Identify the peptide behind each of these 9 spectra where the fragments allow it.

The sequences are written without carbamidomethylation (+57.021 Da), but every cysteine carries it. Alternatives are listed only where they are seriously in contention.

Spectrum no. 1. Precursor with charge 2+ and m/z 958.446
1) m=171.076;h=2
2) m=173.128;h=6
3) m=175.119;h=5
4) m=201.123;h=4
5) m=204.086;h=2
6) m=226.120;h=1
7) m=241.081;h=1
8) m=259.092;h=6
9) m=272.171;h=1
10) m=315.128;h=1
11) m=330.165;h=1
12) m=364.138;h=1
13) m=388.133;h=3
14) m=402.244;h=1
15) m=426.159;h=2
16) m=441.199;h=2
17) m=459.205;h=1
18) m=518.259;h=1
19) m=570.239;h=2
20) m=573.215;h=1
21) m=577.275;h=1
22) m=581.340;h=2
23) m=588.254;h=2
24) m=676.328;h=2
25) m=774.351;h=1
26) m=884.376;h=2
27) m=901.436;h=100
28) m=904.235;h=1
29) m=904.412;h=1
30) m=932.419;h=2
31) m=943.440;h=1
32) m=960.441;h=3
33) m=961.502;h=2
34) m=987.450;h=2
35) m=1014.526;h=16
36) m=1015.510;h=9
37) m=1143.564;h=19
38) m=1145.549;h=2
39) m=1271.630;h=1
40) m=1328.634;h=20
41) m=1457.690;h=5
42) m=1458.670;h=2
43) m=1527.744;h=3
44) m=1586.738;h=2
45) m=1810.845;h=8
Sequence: SLEEEGQELPQSADVQ[Deamidated]R 70%
Ions assigned:
- y1 +R, 175.119
- y4 +DVQ[Deamidated], 518.259
- y6 +SA, 676.328
- y8 +PQ, 901.436
- y9 +L, 1014.526
- y10 +E, 1143.564
- y11 +Q, 1271.630
- y12 +G, 1328.634
- y13 +E, 1457.690
- y14 +E, 1586.738
- b2 +SL, 201.123
- b3 +E, 330.165
- b4 +E, 459.205
- b5 +E, 588.254
- y16-H2O, 1810.845
- b4-H2O, 441.199
- b5-H2O, 570.239
- b8-H2O, 884.376
- a2, 173.128
- PQ internal, 226.120
- EE-H2O internal, 241.081
- EE internal, 259.092
- EGQ internal, 315.128
- EEE internal, 388.133

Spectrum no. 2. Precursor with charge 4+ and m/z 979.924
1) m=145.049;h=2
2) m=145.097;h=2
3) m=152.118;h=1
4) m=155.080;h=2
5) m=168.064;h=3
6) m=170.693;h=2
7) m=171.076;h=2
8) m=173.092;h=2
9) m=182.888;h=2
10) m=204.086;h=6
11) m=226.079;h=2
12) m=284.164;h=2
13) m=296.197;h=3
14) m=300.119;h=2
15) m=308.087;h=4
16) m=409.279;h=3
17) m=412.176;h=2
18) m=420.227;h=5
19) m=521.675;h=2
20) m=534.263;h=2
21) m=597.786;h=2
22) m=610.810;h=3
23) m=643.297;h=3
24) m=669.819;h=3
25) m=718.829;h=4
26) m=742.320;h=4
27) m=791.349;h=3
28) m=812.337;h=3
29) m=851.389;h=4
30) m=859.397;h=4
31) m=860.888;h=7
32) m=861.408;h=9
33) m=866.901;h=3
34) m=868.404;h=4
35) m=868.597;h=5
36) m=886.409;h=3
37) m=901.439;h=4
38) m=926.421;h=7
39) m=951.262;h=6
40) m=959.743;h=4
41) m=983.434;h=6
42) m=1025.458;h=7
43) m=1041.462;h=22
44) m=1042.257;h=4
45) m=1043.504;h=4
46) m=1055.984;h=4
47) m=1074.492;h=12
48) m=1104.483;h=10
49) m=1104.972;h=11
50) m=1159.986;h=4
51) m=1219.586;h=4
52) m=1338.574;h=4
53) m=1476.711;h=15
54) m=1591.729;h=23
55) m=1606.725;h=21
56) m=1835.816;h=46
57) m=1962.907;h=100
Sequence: TAM[Oxidation]STPHVAEPAENEQDEQDEN[Deamidated]GAEASADLRADAMAK 55%; else TAMSTP[Oxidation]HVAEPAENEQDEQDEN[Deamidated]GAEASADLRADAMAK 25%
Positional isomers that this scan does not fully resolve.
Source protein: Moesin (MSN, P26038)
Ions assigned (top candidate):
- y4, 420.227
- y12, 1219.586
- y15 +GAE, 1476.711
- y16 +N[Deamidated], 1591.729
- y17^2+ +E, 860.888
- y18 +D, 1835.816
- y21^2+ +DEQ, 1104.483
- b2 +TA, 173.092
- b7, 742.320
- b10 +VAE, 1041.462
- b13 +PAE, 1338.574
- b15^2+ +NE, 791.349
- y22-NH3^2+, 1159.986
- b2-H2O, 155.080
- a2, 145.097
- PHVAE internal, 534.263

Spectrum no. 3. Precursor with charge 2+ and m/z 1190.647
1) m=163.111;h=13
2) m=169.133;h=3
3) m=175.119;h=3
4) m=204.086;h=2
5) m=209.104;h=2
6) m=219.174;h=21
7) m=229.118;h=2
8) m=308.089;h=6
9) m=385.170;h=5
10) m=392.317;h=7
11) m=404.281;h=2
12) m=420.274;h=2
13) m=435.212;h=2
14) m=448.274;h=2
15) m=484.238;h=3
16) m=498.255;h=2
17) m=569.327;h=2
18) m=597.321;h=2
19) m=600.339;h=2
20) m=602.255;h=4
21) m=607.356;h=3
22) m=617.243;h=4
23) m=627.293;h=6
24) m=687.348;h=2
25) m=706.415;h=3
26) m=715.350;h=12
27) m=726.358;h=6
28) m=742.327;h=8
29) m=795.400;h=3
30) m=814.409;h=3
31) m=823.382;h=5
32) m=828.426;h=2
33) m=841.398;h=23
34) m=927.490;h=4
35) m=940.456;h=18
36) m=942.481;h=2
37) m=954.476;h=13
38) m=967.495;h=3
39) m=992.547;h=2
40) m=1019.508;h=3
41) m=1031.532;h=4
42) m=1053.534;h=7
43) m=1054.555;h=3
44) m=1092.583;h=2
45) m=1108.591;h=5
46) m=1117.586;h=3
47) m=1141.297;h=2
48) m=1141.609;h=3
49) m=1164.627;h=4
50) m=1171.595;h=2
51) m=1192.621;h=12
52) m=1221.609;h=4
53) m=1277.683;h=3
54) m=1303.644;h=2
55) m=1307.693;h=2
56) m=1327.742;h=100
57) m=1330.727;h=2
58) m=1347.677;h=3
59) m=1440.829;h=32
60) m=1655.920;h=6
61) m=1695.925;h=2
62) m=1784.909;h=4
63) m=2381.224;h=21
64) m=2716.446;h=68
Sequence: no reliable match

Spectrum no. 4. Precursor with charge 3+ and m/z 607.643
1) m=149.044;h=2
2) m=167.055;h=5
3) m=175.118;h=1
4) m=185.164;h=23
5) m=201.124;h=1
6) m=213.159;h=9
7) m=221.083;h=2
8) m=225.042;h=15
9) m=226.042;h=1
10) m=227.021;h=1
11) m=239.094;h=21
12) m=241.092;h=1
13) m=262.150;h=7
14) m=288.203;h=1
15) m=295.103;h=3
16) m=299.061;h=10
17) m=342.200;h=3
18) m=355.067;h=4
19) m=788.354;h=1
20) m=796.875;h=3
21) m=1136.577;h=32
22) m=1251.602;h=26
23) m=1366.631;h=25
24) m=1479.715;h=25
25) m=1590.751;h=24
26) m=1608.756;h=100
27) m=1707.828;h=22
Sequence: LVEIDN[Deamidated]GKQREFESR 95%
Elemental formula: C77H125N23O28
Cleavages seen: 8 of 14
Source protein: Prelamin-A/C (LMNA, P02545)
Ions assigned:
- y1 +R, 175.118
- y2 +S, 262.150
- y9, 1136.577
- y10 +N[Deamidated], 1251.602
- y11 +D, 1366.631
- y12 +I, 1479.715
- y13 +E, 1608.756
- y14 +V, 1707.828
- b2 +LV, 213.159
- b3 +E, 342.200
- y13-H2O, 1590.751
- a2, 185.164

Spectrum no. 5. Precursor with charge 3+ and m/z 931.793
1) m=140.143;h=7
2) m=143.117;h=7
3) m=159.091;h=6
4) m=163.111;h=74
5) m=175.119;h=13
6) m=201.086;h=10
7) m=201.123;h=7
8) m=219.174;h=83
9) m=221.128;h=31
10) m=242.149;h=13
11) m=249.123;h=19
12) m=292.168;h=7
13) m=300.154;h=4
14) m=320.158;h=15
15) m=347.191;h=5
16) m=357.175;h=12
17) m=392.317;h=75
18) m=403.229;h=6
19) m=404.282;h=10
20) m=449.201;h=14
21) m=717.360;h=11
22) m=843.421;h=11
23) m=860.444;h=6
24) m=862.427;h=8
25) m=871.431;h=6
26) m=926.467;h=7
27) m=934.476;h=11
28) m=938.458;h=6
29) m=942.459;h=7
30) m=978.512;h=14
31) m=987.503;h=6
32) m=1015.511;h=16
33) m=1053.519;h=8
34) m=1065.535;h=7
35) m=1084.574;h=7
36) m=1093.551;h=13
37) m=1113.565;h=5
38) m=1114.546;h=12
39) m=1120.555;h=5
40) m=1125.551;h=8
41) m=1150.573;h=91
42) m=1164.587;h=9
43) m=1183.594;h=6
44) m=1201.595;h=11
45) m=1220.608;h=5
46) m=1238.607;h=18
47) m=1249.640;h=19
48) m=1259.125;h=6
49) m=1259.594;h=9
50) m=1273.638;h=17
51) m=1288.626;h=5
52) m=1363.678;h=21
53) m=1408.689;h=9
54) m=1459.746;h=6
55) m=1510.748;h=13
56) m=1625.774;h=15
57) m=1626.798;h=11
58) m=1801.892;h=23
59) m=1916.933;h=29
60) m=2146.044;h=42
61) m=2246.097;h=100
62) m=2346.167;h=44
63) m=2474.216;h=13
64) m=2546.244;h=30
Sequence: TFAEVTDLDNEVNNMLK[Methyl]QLQEAEK 25%; else TFAEVTDLDNEVNNMLKQLQE[Methyl]AEK 10%
Positional isomers that this scan does not fully resolve.
Ions assigned (top candidate):
- y3 +AEK, 347.191
- y12, 1459.746
- y15 +NEV, 1801.892
- y16 +D, 1916.933
- y17^2+ +L, 1015.511
- y19 +TD, 2246.097
- y21 +EV, 2474.216
- b2 +TF, 249.123
- b3 +A, 320.158
- b4 +E, 449.201
- b22^2+, 1259.594
- y19-H2O^2+, 1114.546
- y20-NH3^2+, 1164.587
- b20-H2O^2+, 1150.573
- a2, 221.128
- a3, 292.168
- AEV internal, 300.154

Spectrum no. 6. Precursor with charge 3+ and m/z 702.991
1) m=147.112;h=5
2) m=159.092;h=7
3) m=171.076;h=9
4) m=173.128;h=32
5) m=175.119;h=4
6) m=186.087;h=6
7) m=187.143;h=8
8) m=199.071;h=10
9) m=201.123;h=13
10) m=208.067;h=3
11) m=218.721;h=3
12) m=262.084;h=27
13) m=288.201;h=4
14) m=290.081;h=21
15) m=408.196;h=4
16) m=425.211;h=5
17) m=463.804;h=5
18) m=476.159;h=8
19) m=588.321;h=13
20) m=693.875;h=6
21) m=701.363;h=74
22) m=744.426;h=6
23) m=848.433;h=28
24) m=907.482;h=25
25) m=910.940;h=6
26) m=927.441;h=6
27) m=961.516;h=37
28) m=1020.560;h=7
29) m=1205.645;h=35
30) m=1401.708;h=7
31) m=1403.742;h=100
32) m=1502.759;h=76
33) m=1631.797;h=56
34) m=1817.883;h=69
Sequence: CEWETPEGCE[Methyl]QVLTGK[Methyl]R 30%
Ions assigned:
- y1 +R, 175.119
- y12, 1401.708
- y12^2+, 701.363
- y13 +T, 1502.759
- y14 +E, 1631.797
- y15 +W, 1817.883
- b2 +CE, 290.081
- b3 +W, 476.159
- a2, 262.084
- Imm-W, 159.092

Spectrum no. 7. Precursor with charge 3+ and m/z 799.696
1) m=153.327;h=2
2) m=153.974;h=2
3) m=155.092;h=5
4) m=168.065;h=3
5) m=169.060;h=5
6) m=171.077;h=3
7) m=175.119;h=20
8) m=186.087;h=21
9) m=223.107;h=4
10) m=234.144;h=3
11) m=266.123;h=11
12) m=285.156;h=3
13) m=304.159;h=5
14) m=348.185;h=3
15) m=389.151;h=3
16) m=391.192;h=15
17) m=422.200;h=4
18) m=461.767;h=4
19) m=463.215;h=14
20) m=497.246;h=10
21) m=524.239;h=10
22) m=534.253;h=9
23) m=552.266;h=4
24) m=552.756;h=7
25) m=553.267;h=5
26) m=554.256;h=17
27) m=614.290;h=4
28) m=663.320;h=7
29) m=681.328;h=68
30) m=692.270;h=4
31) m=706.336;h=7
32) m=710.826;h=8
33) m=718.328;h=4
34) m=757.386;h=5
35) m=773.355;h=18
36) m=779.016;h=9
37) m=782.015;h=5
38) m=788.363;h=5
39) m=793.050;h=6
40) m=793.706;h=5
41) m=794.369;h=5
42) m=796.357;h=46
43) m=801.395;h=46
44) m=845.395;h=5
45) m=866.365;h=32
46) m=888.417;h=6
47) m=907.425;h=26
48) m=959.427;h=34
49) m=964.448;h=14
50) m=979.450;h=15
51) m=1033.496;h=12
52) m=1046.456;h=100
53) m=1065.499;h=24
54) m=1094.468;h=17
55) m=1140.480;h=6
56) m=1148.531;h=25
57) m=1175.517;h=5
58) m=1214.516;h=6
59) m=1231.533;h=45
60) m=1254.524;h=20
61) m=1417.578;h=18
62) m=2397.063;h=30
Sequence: RPGGEPSPEGTTGQSYNQYSQ[Deamidated]R 99%
Elemental formula: C99H149N31O39
Cleavages seen: 13 of 21
Source protein: Fibronectin (FN1, P02751)
Ions assigned:
- y1 +R, 175.119
- y2 +Q[Deamidated], 304.159
- y3 +S, 391.192
- y4 +Y, 554.256
- y6 +NQ, 796.357
- y7 +Y, 959.427
- y8 +S, 1046.456
- y10 +GQ, 1231.533
- b5, 497.246
- b7 +PS, 681.328
- b9 +PE, 907.425
- b10 +G, 964.448
- b11 +T, 1065.499
- y10-NH3, 1214.516
- b7-H2O, 663.320
- b12-H2O, 1148.531
- b15-H2O^2+, 710.826
- prec, 2397.063
- GQ internal, 186.087

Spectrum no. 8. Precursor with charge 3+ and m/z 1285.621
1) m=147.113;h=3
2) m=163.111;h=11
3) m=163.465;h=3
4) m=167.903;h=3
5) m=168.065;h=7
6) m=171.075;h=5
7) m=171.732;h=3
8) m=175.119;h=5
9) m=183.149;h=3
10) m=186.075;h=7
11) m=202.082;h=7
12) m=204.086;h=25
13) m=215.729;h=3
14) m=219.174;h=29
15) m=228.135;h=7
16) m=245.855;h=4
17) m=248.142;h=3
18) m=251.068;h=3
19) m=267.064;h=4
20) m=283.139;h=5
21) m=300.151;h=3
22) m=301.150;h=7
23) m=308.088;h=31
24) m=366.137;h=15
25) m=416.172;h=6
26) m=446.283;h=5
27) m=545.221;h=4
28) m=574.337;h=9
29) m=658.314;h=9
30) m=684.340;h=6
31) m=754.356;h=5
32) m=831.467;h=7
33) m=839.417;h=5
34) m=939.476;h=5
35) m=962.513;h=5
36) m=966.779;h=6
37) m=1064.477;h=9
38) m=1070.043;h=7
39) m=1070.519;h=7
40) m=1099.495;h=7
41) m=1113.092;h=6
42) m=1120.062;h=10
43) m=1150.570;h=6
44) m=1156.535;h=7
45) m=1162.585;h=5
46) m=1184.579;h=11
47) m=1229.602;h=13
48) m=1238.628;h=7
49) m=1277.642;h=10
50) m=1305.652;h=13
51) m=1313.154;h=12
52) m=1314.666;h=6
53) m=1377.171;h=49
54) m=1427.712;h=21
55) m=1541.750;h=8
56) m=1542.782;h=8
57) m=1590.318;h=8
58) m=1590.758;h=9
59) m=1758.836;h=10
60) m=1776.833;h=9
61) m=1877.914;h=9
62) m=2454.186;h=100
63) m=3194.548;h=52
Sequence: NSVDELNNNVEAVSQTSSSSFQYM[Oxidation]YLLKDLWQK picked at isotope +1 90%
Elemental formula: C168H257N43O59S
Cleavages seen: 11 of 32
Source protein: Fibrinogen beta chain (FGB, P02675)
Ions assigned:
- y1 +K, 147.113
- y4 +LWQ, 574.337
- y17^2+, 1070.519
- y24^2+, 1427.712
- y26^2+ +NN, 1541.750
- b2 +NS, 202.082
- b3 +V, 301.150
- b4 +D, 416.172
- b5 +E, 545.221
- b6 +L, 658.314
- b10, 1099.495
- b3-H2O, 283.139

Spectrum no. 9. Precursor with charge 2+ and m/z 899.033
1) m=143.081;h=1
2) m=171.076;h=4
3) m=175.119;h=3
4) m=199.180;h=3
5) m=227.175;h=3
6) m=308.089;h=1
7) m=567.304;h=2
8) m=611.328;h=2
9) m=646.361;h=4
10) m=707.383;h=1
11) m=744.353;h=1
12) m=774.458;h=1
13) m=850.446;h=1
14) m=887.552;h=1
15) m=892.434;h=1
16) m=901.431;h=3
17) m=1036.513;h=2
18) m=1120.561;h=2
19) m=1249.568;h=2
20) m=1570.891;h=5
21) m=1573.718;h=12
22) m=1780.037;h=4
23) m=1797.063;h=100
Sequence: ILLAELEQLKGQGK[Methyl]SR 35%
Ions assigned:
- y1 +R, 175.119
- y6, 646.361
- y7 +K, 774.458
- y14, 1570.891
- b2 +IL, 227.175
- a2, 199.180
- prec, 1797.063

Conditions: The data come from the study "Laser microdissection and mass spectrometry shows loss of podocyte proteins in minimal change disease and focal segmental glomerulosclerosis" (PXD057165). The sample derives from Homo sapiens. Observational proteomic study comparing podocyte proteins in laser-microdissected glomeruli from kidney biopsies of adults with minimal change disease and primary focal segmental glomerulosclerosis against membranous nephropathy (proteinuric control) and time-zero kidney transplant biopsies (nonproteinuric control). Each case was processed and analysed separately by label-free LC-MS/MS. The protease used was trypsin. The peptides were measured on Q Exactive.